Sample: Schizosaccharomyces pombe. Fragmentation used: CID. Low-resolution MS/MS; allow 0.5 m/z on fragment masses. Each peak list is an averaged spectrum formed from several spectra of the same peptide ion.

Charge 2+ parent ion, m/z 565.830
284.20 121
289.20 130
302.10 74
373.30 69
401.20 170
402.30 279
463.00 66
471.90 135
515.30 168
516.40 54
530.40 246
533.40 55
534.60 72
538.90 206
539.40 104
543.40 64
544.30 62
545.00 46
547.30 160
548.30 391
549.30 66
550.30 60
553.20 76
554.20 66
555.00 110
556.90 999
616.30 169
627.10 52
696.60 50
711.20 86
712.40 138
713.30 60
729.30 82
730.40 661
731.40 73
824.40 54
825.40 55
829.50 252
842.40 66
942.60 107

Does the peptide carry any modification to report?
Modifications to report: none.

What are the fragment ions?
289.20 (y2 +NR); 402.30 (y3 +L); 730.40 (y6 +NTL); 829.50 (y7 +V); 942.60 (y8 +L); 471.90 (y8²⁺); 302.10 (b3 +STL); 401.20 (b4 +V); 729.30 (b7 +NTL); 842.40 (b8 +L); 284.20 (b3-H2O); 824.40 (b8-H2O); 825.40 (b8-NH3); 373.30 (a4); 515.30 (y4 or b5); 616.30 (b6 or y5); 712.40 (b7-NH3 or y6-H2O); 556.90 (precursor-H2O²⁺); 731.40 (y6 M+1)

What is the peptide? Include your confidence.
STLVNTLLNR, confident

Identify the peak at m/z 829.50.
It is y7 at m/z 829.50: the last 7 residues (VNTLLNR), charge 1+.